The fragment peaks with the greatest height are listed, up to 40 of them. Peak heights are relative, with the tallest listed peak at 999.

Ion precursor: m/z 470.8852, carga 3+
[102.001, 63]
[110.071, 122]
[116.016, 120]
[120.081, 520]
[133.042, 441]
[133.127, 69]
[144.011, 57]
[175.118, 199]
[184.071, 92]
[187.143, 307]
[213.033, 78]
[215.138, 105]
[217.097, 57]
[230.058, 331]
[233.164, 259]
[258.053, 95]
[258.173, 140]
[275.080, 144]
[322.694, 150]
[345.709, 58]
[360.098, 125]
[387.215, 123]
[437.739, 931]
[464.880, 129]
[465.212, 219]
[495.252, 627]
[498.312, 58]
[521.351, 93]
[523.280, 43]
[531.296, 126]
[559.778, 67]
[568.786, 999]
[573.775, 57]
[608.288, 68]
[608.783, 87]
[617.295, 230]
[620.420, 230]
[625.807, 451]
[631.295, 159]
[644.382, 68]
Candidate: C(+57.02)NFDTEEALRR 0.99
Modified residues: carbamidomethylation on C1; Theoretical neutral mass: 1409.6358 Da; Precursor mass error: -1.4 ppm; Backbone bonds with an ion: 8 of 10; Source protein: Mesoderm induction early response protein 1 (MIER1, Q8N108); Position in protein: 263-273; Organism: Homo sapiens; Residues the ladder does not order: A8-R10
Assignments: 568.786 [y9^2+] | 437.739 [y7^2+] | 495.252 [y8^2+] | 120.081 [imm. F] | 625.807 [y10^2+] | 133.042 [a1] | 617.295 [y10-17^2+] | 465.212 [p-17^3+] | 175.118 [y1] | 322.694 [y5^2+] | 275.080 [b2] | 258.173 [y4^2+] | 464.880 [p-18^3+] | 387.215 [y6^2+] | 258.053 [b2-17] | 644.382 [y5] | 559.778 [y9-18^2+] | 498.312 [y4-17]

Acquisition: The sample was obtained from Homo sapiens. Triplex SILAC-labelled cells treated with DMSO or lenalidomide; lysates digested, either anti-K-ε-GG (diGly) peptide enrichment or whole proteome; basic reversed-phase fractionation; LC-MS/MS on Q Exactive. Sample conditions: extract: whole proteome; method: triplex SILAC (light/medium/heavy), basic reversed-phase fractionation, Q Exactive; silac mix: light lenalidomide 1 uM, medium lenalidomide 10 uM, heavy DMSO; fraction: 14. Digest: trypsin. The fragmentation method was HCD.